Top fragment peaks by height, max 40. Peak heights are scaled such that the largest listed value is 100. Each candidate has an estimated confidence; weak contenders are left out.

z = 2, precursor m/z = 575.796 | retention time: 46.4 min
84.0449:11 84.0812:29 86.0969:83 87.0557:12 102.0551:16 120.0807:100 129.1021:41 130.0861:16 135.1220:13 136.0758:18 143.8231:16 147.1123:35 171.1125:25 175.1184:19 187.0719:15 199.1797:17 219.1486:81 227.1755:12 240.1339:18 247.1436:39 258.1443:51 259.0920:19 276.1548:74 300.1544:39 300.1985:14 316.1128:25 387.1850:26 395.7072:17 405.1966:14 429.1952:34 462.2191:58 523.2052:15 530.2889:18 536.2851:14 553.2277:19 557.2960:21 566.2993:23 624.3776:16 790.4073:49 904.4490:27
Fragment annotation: 120.08 imm(F); 219.15 a2; 790.41 y6; 247.14 b2; 904.45 y7; 136.08 imm(Y); 530.29 y4; 395.71 y6^2; 102.06 imm(E); 300.20 y2; 135.12 y1-H2O; 87.06 imm(N); 84.04 imm(E-H2O)
Candidate peptides:
* VFNPYTEFK(+6)	almost certain
Bond coverage: 4 of 8 | Source protein: EF-hand domain-containing protein D2 (Efhd2, Q9D8Y0) | Taxon: Mus musculus

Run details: Origin (species): Mus musculus. The study combines metabolic labelling of live mice with heavy lysine (K6) and proteomic profiling to measure protein turnover and abundance in brain and spinal cord. Mouse models of neurodegeneration (TgCRND8, App NL-F knockin, SOD1-G93A) at presymptomatic and symptomatic ages are compared with age-matched wild-type mice, and ageing wild-type mice are also compared. Mice fed 13C6-lysine diet for 6-8 days; tissue fractionated, proteins detergent-extracted, SDS-PAGE, 16 gel slices in-gel trypsin digested; nanoLC C18 120 min gradient, Q Exactive Plus DDA HCD; SILAM turnover and label-free quantification in MaxQuant. Conditions of this sample: medium: heavy lysine (13C6-lysine) diet. The enzyme used for digestion was trypsin. The fragments were produced by HCD.